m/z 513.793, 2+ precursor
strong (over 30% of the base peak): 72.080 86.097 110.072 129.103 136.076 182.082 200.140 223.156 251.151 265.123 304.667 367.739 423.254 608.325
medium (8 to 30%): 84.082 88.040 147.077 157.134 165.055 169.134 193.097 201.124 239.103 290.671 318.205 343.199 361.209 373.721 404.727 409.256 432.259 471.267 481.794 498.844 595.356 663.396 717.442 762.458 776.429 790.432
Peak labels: y2 265.123 | y7 776.429 | b2 251.151 | b6 663.396 | b7 762.458 | y2-CH4SO 201.124 | a2 223.156 | precursor-CH4SO^2+ 481.794 | immonium V 72.080 | immonium K-NH3 84.082 | immonium L/I 86.097 | immonium H 110.072
First choice: HLAKNVVM(+15.99)V
How sure: very likely
Chemical formula: C45H79N13O12S | Theoretical neutral mass: 1025.5692 Da | Matched intensity: 44% | Bonds covered: 3 of 8 | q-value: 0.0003 | Taxon: Homo sapiens | Measured neutral mass: 1025.571 Da | Order taken from the database: H1-L2, A3-V6, M8-V9

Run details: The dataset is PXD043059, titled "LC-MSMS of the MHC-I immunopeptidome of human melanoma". Species: Homo sapiens. The sample: extract: MHC class I immunoprecipitated peptides. Protease digestion: not performed. The spectra were recorded on orbitrap.